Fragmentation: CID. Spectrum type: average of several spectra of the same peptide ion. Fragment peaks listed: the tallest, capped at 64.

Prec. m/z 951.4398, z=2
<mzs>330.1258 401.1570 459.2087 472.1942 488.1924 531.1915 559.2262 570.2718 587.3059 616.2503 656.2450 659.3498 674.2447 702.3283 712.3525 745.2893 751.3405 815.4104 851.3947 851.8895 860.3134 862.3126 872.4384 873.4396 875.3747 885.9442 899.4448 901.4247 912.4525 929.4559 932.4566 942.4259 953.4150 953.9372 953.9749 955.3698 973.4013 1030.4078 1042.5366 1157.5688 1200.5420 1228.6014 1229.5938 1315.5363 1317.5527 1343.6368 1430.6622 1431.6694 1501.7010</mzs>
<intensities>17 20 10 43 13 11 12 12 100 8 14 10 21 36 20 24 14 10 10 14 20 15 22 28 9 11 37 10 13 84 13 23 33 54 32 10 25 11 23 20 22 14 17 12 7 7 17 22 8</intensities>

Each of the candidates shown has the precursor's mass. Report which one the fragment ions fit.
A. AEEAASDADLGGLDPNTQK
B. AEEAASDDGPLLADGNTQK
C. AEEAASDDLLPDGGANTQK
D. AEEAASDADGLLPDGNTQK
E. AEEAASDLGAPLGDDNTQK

A; AEEAASDADLGGLDPNTQK.

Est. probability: 99%
Peak identities: 587.3059 (y5) | 929.4559 (y9) | 472.1942 (b5) | 702.3283 (y6) | 973.4013 (b10) | 745.2893 (b8) | 1042.5366 (y10) | 942.4259 (precursor-H2O²⁺) | 1431.6694 (y14 isotope) | 1200.5420 (b13) | 872.4384 (y8) | 674.2447 (b7) | 401.1570 (b4) | 860.3134 (b9) | 1157.5688 (y11) | 330.1258 (b3) | 1430.6622 (y14) | 1229.5938 (y12 isotope) | 1228.6014 (y12) | 851.8895 (y17²⁺ isotope) | 656.2450 (b7-H2O) | 751.3405 (y15²⁺) | 912.4525 (y9-NH3) | 570.2718 (y5-NH3) | 559.2262 (b6) | 1315.5363 (b14) | 1030.4078 (b11) | 955.3698 (b10-H2O) | 815.4104 (y7) | 851.3947 (y17²⁺) | 1501.7010 (y15) | 1343.6368 (y13)